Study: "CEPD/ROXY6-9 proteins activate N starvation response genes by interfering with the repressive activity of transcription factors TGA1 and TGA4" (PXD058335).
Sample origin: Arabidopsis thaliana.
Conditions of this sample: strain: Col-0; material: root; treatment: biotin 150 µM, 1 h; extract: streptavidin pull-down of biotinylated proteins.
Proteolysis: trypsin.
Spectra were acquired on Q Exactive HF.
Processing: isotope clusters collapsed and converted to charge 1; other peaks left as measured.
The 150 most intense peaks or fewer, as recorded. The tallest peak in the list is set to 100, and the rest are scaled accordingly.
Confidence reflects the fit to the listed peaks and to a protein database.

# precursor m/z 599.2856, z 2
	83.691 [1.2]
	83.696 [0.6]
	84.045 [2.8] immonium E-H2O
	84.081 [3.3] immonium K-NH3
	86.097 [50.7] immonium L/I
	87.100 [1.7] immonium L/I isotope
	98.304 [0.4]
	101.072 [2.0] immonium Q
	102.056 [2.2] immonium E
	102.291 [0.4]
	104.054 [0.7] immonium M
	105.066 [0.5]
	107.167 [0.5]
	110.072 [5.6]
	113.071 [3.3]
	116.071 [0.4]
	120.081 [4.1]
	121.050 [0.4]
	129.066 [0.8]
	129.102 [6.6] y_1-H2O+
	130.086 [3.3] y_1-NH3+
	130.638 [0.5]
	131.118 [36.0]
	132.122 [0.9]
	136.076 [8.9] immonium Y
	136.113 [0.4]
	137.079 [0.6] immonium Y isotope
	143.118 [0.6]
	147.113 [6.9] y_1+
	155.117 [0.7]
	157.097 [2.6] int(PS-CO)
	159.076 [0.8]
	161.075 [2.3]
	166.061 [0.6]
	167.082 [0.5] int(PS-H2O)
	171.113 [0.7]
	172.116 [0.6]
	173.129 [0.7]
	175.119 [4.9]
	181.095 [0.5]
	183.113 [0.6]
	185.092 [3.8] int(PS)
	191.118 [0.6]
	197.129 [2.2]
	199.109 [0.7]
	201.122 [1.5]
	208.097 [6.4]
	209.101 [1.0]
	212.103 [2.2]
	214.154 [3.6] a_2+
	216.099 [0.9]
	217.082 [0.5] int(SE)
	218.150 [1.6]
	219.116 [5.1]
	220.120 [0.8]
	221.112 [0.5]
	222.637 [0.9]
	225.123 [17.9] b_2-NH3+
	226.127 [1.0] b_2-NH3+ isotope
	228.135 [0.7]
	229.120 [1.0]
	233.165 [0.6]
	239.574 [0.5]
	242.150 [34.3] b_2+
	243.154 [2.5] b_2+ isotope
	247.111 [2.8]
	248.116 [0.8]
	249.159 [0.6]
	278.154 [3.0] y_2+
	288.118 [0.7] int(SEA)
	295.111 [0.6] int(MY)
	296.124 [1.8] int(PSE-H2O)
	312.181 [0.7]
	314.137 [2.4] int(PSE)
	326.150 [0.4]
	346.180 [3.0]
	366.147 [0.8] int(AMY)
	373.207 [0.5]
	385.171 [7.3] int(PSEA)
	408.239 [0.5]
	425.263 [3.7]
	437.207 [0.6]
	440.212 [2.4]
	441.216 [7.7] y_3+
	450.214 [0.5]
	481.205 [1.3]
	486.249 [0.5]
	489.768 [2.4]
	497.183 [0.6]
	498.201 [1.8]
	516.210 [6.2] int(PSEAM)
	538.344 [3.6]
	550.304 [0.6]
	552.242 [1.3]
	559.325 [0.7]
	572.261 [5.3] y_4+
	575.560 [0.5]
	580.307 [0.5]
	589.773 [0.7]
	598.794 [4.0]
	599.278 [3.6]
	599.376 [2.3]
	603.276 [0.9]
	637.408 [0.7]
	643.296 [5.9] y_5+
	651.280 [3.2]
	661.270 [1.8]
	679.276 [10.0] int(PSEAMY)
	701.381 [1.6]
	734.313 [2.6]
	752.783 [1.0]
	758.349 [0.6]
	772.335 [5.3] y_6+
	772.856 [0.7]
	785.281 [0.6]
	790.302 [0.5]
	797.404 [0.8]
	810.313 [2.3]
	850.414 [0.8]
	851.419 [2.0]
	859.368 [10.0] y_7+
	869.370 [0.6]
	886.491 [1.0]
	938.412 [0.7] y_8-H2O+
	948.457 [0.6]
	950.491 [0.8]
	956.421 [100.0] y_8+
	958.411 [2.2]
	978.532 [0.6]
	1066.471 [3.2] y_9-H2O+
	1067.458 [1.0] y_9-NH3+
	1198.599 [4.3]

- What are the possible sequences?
  LQPSEAMYMK - 99%

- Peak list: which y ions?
  y1, y2, y3, y4, y5, y6, y7 and y8.

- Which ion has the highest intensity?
  You are looking at y_8+ at m/z 956.421, which corresponds to the last 8 residues (PSEAMYMK), charge 1+.

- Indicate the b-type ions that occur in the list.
  b2.